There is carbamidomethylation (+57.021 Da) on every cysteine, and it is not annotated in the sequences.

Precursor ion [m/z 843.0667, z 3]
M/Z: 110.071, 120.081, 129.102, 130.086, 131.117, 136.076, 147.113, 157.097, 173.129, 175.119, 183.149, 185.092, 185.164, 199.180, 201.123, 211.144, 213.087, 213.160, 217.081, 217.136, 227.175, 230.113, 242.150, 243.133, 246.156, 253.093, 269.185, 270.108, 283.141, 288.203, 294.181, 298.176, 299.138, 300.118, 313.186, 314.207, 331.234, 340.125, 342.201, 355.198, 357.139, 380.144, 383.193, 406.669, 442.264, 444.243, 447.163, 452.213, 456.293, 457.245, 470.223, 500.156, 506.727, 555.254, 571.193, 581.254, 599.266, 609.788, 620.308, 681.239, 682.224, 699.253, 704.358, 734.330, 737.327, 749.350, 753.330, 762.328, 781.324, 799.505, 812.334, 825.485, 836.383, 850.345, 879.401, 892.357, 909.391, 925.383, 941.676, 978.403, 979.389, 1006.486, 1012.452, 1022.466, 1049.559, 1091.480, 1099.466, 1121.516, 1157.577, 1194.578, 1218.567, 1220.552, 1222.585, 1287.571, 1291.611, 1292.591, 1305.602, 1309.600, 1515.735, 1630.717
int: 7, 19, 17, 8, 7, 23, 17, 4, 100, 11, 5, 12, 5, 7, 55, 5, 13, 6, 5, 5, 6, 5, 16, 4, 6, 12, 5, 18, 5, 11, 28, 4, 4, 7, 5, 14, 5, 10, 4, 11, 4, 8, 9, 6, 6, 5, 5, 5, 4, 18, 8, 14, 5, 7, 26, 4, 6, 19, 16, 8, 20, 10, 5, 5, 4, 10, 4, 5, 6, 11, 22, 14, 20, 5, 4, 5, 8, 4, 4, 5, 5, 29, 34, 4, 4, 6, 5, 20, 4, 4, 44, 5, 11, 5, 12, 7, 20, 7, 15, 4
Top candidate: SLLQACSHDPLSPDGLSEYYFK, confident
Mods: only the fixed ones
Chemical formula: C113H167N27O37S
Calculated mass: 2526.1737 Da
Mass error: +1.8 ppm
Bonds covered: 15 of 21
Source protein: Cytoplasmic polyadenylation element-binding protein 1 (CPEB1, Q9BZB8)
Organism: Homo sapiens
Peak annotations:
immonium H 110.071
immonium F 120.081
y1-H2O 129.102
y1-NH3 130.086
immonium Y 136.076
y1 147.113
internal SP-CO 157.097
a2 173.129
internal PL-CO 183.149
internal SP 185.092
internal LL-CO 199.180
b2 201.123
internal PL 211.144
internal DP 213.087
internal SE 217.081
internal LL 227.175
internal LQ 242.150
internal HD 253.093
internal PDG 270.108
y2 294.181
internal PLS 298.176
internal SPD 300.118
internal LQA 313.186
b3 314.207
internal SHD 340.125
internal SPDG 357.139
internal SEY 380.144
internal PDGL 383.193
b4 442.264
internal QACS 447.163
y3 457.245
internal PDGLS 470.223
internal CSHD 500.156
b9++ 506.727
b10++ 555.254
internal PDGLSE 599.266
y10++ 609.788
y4 620.308
y5 749.350
y6 836.383
y8 1006.486
b9 1012.452
y9 1121.516
y10 1218.567
b11 1222.585
b12-H2O 1291.611
b12-NH3 1292.591
y11 1305.602
y13 1515.735

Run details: The specimen is from Homo sapiens. Recorded for this sample: clinical group: histologically normal; time: adult; material: testis; extract: basic reversed-phase peptide fractionation; method: basic reversed-phase fractionation, LTQ Orbitrap Elite; fraction: 17. Proteins were digested with trypsin. The peptide ions were fragmented by HCD.